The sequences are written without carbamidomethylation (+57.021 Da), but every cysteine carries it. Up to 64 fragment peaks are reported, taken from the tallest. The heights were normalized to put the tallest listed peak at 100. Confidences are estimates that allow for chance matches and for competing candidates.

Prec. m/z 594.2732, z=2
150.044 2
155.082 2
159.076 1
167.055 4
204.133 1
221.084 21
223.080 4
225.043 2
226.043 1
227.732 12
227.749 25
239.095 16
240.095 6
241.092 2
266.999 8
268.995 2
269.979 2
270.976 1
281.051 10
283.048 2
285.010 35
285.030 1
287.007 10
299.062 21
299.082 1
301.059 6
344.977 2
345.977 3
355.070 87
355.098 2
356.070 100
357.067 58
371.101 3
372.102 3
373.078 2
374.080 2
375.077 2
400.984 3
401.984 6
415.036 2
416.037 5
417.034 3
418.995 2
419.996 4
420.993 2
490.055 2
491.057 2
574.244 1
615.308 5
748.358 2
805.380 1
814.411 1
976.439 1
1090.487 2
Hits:
  PGGGGGGPGSGSTSR: 0.70
  none of these: 0.30
Observed mass: 1186.532 Da
What each peak is: {"y14": 1090.49, "b2": 155.08, "y8": 748.36, "y12": 976.44, "y9": 805.38}

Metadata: Cleaved with trypsin. Tandem mass spectra were obtained by HCD.